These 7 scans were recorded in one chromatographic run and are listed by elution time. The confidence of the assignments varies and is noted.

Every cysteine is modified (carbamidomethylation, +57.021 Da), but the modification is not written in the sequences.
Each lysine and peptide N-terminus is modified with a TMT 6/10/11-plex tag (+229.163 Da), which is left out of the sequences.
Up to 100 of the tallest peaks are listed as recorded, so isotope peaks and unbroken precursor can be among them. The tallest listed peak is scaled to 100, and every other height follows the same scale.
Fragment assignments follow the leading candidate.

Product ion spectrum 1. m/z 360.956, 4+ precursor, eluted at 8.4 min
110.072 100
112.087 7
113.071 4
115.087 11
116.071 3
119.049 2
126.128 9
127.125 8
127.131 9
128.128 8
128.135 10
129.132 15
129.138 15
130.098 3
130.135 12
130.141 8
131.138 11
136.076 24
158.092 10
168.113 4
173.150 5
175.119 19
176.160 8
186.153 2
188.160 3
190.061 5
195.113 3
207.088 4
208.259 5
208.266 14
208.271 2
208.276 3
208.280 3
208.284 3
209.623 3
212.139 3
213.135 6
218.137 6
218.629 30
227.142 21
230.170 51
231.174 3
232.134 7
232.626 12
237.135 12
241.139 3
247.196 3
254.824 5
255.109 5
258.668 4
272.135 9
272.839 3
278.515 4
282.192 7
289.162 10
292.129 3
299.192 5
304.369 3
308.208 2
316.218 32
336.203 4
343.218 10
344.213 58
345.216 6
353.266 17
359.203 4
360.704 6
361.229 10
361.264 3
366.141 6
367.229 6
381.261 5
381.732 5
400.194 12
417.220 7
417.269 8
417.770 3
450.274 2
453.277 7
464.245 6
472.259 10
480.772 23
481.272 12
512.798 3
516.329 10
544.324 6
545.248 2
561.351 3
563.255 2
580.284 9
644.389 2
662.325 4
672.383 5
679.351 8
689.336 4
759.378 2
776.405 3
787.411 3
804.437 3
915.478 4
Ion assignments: 175.119 is y1 +R, 289.162 is y2 +N, 417.220 is y3 +Q, 580.284 is y4 +Y, 679.351 is y5 +V, 480.772 is y7(2+) +PR(me2), 344.213 is b1 +N, 241.139 is b2(2+) +H, 381.732 is b4(2+) +PR(me2), 254.824 is b4(3+), 512.798 is b6(2+) +VY, 158.092 is y1-17, 272.135 is y2-17, 400.194 is y3-17, 563.255 is y4-17, 662.325 is y5-17, 472.259 is y7-17(2+), 464.245 is b2-17, 232.134 is b2-18(2+), 232.626 is b2-17(2+), 316.218 is a1, 453.277 is a2, 282.192 is internal-PR(me2), 292.129 is internal-YQ, 381.261 is internal-PR(me2)V, 544.324 is internal-PR(me2)VY, 672.383 is internal-PR(me2)VYQ, 110.072 is H immonium, 112.087 is R-17 immonium, 136.076 is Y immonium, 230.170 is whole tag, 126.128 is reporter ion, 127.125 is reporter ion, 127.131 is reporter ion, 128.128 is reporter ion, 128.135 is reporter ion, 129.132 is reporter ion, 129.138 is reporter ion, 130.135 is reporter ion, 130.141 is reporter ion, 131.138 is reporter ion, 231.174 is whole tag M+1, 345.216 is b1 M+1, 481.272 is y7(2+) M+1
Matches:
1. NHPR(me2)VYQNR, probability 80%

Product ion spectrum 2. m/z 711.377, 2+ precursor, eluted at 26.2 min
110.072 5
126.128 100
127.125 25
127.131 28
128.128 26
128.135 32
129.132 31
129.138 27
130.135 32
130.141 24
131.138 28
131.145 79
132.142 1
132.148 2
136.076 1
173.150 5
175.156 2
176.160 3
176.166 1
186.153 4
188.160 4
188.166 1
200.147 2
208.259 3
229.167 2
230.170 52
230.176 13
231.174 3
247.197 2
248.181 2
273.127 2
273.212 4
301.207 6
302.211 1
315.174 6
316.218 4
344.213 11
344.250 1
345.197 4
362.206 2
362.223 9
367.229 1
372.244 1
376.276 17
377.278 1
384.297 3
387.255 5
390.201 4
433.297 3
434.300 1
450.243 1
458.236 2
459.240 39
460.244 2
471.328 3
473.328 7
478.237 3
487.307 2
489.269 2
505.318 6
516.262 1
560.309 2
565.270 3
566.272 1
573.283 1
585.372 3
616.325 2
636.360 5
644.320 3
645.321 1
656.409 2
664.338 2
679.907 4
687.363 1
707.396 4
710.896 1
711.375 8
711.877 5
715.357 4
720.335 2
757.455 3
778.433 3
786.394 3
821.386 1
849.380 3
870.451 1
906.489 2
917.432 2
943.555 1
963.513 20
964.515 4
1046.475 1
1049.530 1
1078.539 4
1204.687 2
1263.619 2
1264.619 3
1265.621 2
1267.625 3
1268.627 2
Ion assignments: 376.276 is y1 +K, 505.318 is y2 +E, 636.360 is y3 +M, 707.396 is y4 +A, 778.433 is y5 +A, 906.489 is y7 +GA, 963.513 is y8 +G, 1078.539 is y9 +N(deam), 344.213 is b1 +N, 459.240 is b2 +N(deam), 516.262 is b3 +G, 573.283 is b4 +G, 644.320 is b5 +A, 715.357 is b6 +A, 786.394 is b7 +A, 917.432 is b8 +M, 1046.475 is b9 +E, 487.307 is y2-18, 316.218 is a1, 616.325 is a5, 687.363 is a6, 711.375 is parent(2+), 230.170 is whole tag, 126.128 is reporter ion, 127.125 is reporter ion, 127.131 is reporter ion, 128.128 is reporter ion, 128.135 is reporter ion, 129.132 is reporter ion, 129.138 is reporter ion, 130.135 is reporter ion, 130.141 is reporter ion, 131.138 is reporter ion, 131.145 is reporter ion, 132.142 is reporter ion M+1, 132.148 is reporter ion M+1, 231.174 is whole tag M+1, 377.278 is y1 M+1, 460.244 is b2 M+1, 645.321 is b5 M+1, 711.877 is parent(2+) M+1, 964.515 is y8 M+1
Matches:
1. NN(deam)GGAAAMEK, probability 99%

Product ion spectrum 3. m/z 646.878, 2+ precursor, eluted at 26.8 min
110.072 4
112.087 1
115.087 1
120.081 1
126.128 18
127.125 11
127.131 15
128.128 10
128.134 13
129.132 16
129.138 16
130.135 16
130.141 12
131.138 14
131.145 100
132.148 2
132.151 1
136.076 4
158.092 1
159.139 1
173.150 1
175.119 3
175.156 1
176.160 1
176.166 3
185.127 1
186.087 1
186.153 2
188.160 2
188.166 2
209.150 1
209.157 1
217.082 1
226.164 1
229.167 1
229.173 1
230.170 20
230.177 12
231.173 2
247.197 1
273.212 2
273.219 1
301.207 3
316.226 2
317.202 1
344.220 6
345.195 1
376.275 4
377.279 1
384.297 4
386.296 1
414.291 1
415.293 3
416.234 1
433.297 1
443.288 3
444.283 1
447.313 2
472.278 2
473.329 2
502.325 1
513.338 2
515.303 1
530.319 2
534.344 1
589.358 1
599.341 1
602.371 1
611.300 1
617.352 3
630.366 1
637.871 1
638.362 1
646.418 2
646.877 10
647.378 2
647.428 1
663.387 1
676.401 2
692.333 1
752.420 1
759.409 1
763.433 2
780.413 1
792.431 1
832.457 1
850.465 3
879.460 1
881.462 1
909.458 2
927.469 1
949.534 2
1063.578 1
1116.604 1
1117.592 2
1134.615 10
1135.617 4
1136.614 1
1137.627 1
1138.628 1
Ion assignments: 376.275 is y1 +K, 433.297 is y2 +G, 534.344 is y3 +T, 663.387 is y4 +Q(deam), 792.431 is y5 +E, 879.460 is y6 +S, 301.207 is b1 +A, 414.291 is b2 +I, 630.366 is b4 +SE, 759.409 is b5 +Q(deam), 273.212 is a1, 386.296 is a2, 473.329 is a3, 602.371 is a4, 637.871 is parent-18(2+), 638.362 is parent-17(2+), 646.877 is parent(2+), 230.170 is whole tag, 126.128 is reporter ion, 127.125 is reporter ion, 127.131 is reporter ion, 128.128 is reporter ion, 128.134 is reporter ion, 129.132 is reporter ion, 129.138 is reporter ion, 130.135 is reporter ion, 130.141 is reporter ion, 131.138 is reporter ion, 131.145 is reporter ion, 132.148 is reporter ion M+1, 231.173 is whole tag M+1, 377.279 is y1 M+1, 647.378 is parent(2+) M+1
Matches:
1. AISEQ(deam)TGK, probability 90%

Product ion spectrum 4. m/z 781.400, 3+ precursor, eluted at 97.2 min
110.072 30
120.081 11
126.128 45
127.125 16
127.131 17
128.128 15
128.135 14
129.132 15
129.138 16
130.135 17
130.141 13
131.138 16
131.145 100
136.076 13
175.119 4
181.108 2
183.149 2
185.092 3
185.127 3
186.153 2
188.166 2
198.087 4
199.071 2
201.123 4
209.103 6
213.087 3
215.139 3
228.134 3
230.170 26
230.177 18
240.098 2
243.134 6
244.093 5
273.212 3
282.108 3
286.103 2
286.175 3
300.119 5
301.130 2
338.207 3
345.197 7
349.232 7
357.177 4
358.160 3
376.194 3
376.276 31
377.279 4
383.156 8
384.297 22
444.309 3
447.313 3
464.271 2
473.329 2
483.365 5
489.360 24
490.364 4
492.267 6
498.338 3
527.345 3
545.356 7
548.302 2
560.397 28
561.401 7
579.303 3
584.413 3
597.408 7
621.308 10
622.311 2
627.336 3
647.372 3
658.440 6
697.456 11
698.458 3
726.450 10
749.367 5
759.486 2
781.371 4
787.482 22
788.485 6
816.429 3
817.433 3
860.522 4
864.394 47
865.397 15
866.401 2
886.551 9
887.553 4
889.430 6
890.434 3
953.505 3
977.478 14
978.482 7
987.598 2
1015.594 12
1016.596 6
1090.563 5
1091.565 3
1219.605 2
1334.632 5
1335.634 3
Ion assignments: 376.276 is y1 +K, 489.360 is y2 +I, 560.397 is y3 +A, 697.456 is y4 +H, 349.232 is y4(2+), 860.522 is y5 +Y, 345.197 is b1 +D, 492.267 is b2 +F, 621.308 is b3 +E, 749.367 is b4 +Q, 864.394 is b5 +D, 977.478 is b6 +I, 1090.563 is b7 +L, 1219.605 is b8 +E, 1334.632 is b9 +D, 464.271 is a2, 181.108 is internal-HA-28, 185.127 is internal-AI, 209.103 is internal-HA, 215.139 is internal-LE-28, 243.134 is internal-LE, 244.093 is internal-QD, 301.130 is internal-YH, 357.177 is internal-QDI, 358.160 is internal-LED, 110.072 is H immonium, 120.081 is F immonium, 136.076 is Y immonium, 230.170 is whole tag, 126.128 is reporter ion, 127.125 is reporter ion, 127.131 is reporter ion, 128.128 is reporter ion, 128.135 is reporter ion, 129.132 is reporter ion, 129.138 is reporter ion, 130.135 is reporter ion, 130.141 is reporter ion, 131.138 is reporter ion, 131.145 is reporter ion, 377.279 is y1 M+1, 490.364 is y2 M+1, 561.401 is y3 M+1, 622.311 is b3 M+1, 698.458 is y4 M+1, 865.397 is b5 M+1, 866.401 is b5 M+2, 978.482 is b6 M+1, 1091.565 is b7 M+1, 1335.634 is b9 M+1
Matches:
1. DFEQDILEDM(ox)YHAIK with an M+1 precursor, probability 99%

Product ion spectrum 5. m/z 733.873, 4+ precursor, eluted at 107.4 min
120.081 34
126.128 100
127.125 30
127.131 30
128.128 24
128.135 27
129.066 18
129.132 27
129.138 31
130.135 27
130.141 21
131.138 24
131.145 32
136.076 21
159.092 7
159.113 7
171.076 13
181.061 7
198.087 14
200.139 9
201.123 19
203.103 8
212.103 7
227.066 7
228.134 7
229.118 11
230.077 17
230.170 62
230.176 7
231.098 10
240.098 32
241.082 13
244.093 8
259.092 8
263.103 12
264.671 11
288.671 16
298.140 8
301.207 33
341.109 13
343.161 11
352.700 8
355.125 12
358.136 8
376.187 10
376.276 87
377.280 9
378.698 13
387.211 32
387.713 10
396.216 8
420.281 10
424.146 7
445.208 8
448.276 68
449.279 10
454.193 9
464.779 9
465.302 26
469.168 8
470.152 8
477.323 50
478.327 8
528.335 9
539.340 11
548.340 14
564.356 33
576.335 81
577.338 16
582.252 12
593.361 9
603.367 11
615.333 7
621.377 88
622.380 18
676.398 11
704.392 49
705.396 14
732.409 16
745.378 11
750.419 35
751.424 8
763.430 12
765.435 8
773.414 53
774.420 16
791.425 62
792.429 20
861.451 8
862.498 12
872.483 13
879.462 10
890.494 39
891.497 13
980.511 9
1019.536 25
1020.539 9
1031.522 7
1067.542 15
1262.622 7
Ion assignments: 376.276 is y1 +K, 477.323 is y2 +T, 564.356 is y3 +S, 621.377 is y4 +G, 750.419 is y5 +E, 879.462 is y6 +E, 980.511 is y7 +T, 1067.542 is y8 +S, 301.207 is b1 +A, 448.276 is b2 +F, 576.335 is b3 +Q, 704.392 is b4 +Q, 791.425 is b5 +S, 890.494 is b6 +V, 1019.536 is b7 +E, 1262.622 is b9 +QD, 603.367 is y4-18, 861.451 is y6-18, 773.414 is b5-18, 872.483 is b6-18, 420.281 is a2, 548.340 is a3, 676.398 is a4, 763.430 is a5, 862.498 is a6, 200.139 is internal-NL-28, 201.123 is internal-IS, 203.103 is internal-TE-28, 228.134 is internal-NL, 229.118 is internal-VE, 230.077 is internal-DN, 231.098 is internal-TE, 241.082 is internal-EE-18, 244.093 is internal-QD, 259.092 is internal-EE, 263.103 is internal-FD, 343.161 is internal-DNL, 358.136 is internal-QDN, 376.187 is internal-LFD, 120.081 is F immonium, 230.170 is whole tag, 126.128 is reporter ion, 127.125 is reporter ion, 127.131 is reporter ion, 128.128 is reporter ion, 128.135 is reporter ion, 129.132 is reporter ion, 129.138 is reporter ion, 130.135 is reporter ion, 130.141 is reporter ion, 131.138 is reporter ion, 131.145 is reporter ion, 377.280 is y1 M+1, 449.279 is b2 M+1, 478.327 is y2 M+1, 577.338 is b3 M+1, 622.380 is y4 M+1, 705.396 is b4 M+1, 751.424 is y5 M+1, 774.420 is b5-18 M+1, 792.429 is b5 M+1, 891.497 is b6 M+1, 1020.539 is b7 M+1
Matches:
1. AFQQSVEQDNLFDISTEEGSTK with an M+1 precursor, probability 99%

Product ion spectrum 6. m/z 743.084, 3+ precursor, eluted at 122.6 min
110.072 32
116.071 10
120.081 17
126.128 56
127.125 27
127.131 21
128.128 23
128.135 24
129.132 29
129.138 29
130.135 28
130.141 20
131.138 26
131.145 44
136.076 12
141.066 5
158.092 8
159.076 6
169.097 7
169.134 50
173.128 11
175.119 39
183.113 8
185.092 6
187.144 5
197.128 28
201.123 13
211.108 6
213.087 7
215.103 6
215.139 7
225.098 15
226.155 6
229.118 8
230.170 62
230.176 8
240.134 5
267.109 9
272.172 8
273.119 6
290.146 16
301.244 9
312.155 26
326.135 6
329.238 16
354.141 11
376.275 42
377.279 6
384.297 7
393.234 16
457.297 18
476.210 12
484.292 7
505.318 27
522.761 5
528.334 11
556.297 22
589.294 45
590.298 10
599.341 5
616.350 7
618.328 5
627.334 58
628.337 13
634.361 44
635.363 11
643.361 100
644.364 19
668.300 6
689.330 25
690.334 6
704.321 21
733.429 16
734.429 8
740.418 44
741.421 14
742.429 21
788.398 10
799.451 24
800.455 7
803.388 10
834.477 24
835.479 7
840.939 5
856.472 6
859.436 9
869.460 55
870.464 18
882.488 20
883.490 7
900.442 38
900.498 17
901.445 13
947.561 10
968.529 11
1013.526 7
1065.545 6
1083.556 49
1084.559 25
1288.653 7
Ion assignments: 376.275 is y1 +K, 505.318 is y2 +E, 634.361 is y3 +E, 733.429 is y4 +V, 834.477 is y5 +T, 947.561 is y6 +L, 393.234 is b1 +Y, 556.297 is b2 +Y, 627.334 is b3 +A, 740.418 is b4 +I, 869.460 is b5 +E, 968.529 is b6 +V, 1083.556 is b7 +D, 616.350 is y3-18, 1065.545 is b7-18, 599.341 is a3, 312.155 is internal-VDP, 136.076 is Y immonium, 230.170 is whole tag, 126.128 is reporter ion, 127.125 is reporter ion, 127.131 is reporter ion, 128.128 is reporter ion, 128.135 is reporter ion, 129.132 is reporter ion, 129.138 is reporter ion, 130.135 is reporter ion, 130.141 is reporter ion, 131.138 is reporter ion, 131.145 is reporter ion, 377.279 is y1 M+1, 628.337 is b3 M+1, 635.363 is y3 M+1, 734.429 is y4 M+1, 741.421 is b4 M+1, 835.479 is y5 M+1, 870.464 is b5 M+1, 1084.559 is b7 M+1
Matches:
1. YYAIEVDPVLTVEEK with an M+1 precursor, probability 99%

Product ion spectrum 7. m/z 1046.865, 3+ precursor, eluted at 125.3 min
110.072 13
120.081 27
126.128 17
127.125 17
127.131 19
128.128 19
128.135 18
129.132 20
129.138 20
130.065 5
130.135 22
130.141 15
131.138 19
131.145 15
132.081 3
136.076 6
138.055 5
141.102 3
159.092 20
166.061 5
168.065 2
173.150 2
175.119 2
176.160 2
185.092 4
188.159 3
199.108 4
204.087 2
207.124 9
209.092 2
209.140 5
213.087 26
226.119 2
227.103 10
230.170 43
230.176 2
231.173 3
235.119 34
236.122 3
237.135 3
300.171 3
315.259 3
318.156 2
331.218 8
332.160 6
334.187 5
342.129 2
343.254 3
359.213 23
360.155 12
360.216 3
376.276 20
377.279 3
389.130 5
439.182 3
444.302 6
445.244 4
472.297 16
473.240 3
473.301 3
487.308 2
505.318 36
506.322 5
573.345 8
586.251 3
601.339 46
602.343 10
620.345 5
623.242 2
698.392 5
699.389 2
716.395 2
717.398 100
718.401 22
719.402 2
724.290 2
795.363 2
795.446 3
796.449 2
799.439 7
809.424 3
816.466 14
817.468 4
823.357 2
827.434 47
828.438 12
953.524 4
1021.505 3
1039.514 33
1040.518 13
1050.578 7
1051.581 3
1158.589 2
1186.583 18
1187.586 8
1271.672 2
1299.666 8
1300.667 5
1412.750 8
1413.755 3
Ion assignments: 376.276 is y1 +K, 505.318 is y2 +E, 620.345 is y3 +D, 717.398 is y4 +P, 816.466 is y5 +V, 953.524 is y6 +H, 1050.578 is y7 +P, 359.213 is b1 +E, 472.297 is b2 +I, 601.339 is b3 +E, 698.392 is b4 +P, 827.434 is b5 +E, 1039.514 is b7 +PD, 1186.583 is b8 +F, 1299.666 is b9 +I, 1412.750 is b10 +L, 487.308 is y2-18, 699.389 is y4-18, 799.439 is y5-17, 809.424 is b5-18, 1021.505 is b7-18, 331.218 is a1, 444.302 is a2, 573.345 is a3, 1158.589 is a8, 1271.672 is a9, 185.092 is internal-PD-28, 199.108 is internal-TP, 207.124 is internal-PH-28, 209.092 is internal-EP-18, 209.140 is internal-HV-28, 213.087 is internal-PD, 227.103 is internal-EP, 235.119 is internal-PH, 237.135 is internal-HV, 300.171 is internal-LW, 334.187 is internal-PHV, 342.129 is internal-EPD, 360.155 is internal-PDF, 389.130 is internal-TGDD, 439.182 is internal-PEPD, 473.240 is internal-PDFI, 586.251 is internal-PEPDF, 110.072 is H immonium, 120.081 is F immonium, 159.092 is W immonium, 230.170 is whole tag, 126.128 is reporter ion, 127.125 is reporter ion, 127.131 is reporter ion, 128.128 is reporter ion, 128.135 is reporter ion, 129.132 is reporter ion, 129.138 is reporter ion, 130.135 is reporter ion, 130.141 is reporter ion, 131.138 is reporter ion, 131.145 is reporter ion, 231.173 is whole tag M+1, 236.122 is internal-PH M+1, 360.216 is b1 M+1, 377.279 is y1 M+1, 473.301 is b2 M+1, 506.322 is y2 M+1, 602.343 is b3 M+1, 718.401 is y4 M+1, 719.402 is y4 M+2, 817.468 is y5 M+1, 828.438 is b5 M+1, 1040.518 is b7 M+1, 1051.581 is y7 M+1, 1187.586 is b8 M+1, 1300.667 is b9 M+1, 1413.755 is b10 M+1
Matches:
1. EIEPEPDFILWTGDDTPHVPDEK with an M+1 precursor, probability 99%

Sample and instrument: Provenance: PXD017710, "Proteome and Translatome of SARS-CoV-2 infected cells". Species: Homo sapiens. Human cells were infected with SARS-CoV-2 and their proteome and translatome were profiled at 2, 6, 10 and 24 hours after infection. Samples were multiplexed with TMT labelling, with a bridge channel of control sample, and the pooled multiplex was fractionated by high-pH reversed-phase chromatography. Experimental condition: run type: fraction series; material: cells; fraction: 3. Protein digestion was performed with trypsin. Acquired on Q Exactive HF with HCD.